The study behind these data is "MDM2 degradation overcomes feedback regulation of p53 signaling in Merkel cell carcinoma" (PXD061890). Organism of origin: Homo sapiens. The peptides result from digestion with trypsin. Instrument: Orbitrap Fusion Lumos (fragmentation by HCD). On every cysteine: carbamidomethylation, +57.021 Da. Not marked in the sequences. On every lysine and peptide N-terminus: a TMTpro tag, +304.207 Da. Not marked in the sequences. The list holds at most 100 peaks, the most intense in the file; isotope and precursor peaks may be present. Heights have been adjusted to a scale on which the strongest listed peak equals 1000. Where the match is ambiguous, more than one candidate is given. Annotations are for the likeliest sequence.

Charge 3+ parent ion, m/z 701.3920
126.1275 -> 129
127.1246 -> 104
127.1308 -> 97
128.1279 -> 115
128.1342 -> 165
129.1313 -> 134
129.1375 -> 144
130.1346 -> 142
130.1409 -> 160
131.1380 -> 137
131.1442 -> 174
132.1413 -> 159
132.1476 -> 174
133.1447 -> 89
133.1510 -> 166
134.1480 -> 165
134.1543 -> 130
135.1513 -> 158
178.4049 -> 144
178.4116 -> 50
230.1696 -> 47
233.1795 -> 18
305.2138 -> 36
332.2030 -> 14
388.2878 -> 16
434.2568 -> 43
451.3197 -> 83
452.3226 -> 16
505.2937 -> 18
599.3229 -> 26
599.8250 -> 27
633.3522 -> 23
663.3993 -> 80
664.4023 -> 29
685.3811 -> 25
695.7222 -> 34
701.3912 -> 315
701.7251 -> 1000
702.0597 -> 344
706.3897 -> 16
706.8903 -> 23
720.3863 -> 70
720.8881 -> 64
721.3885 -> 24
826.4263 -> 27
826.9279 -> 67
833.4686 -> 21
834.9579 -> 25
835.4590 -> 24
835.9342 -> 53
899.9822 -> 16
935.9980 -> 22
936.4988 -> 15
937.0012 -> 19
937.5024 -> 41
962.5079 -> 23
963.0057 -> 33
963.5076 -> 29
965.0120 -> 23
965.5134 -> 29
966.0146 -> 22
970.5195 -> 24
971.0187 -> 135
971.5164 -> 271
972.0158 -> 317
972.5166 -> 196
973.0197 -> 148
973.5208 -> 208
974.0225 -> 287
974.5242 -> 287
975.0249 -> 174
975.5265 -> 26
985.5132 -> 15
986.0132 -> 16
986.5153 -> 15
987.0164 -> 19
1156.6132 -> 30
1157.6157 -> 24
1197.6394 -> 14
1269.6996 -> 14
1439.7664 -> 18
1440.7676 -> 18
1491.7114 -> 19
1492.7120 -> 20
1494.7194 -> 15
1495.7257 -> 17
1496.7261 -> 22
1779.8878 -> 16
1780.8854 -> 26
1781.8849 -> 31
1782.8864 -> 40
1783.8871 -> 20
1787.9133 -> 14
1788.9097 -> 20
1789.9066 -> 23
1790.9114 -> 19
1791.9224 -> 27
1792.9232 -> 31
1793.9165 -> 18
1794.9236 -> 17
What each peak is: 126.1275: reporter ion; 127.1246: reporter ion; 127.1308: reporter ion; 128.1279: reporter ion; 128.1342: reporter ion; 129.1313: reporter ion; 129.1375: reporter ion; 130.1346: reporter ion; 130.1409: reporter ion; 131.1380: reporter ion; 131.1442: reporter ion; 132.1413: reporter ion; 132.1476: reporter ion; 133.1447: reporter ion; 133.1510: reporter ion; 134.1480: reporter ion; 134.1543: reporter ion; 135.1513: reporter ion; 305.2138: intact tag; 332.2030: y3++; 434.2568: b1; 451.3197: y1; 452.3226: y1 isotope; 505.2937: b2; 633.3522: b3; 663.3993: y3; 664.4023: y3 isotope; 695.7222: precursor-NH3+++; 701.3912: precursor+++; 720.3863: b4; 721.3885: b4 isotope; 833.4686: b5; 834.9579: y13++; 835.4590: y13++ isotope; 1156.6132: y8; 1157.6157: y8 isotope; 1269.6996: y9; 1439.7664: b11; 1440.7676: b11 isotope
Leading candidate: EAQSLISAAIEPDK with a sodium ion in place of a proton (+21.982 Da) (unlocalised) (probable)
Source protein: Serine/arginine-rich splicing factor 11 (SRSF11, Q05519) | Protein's organism: Homo sapiens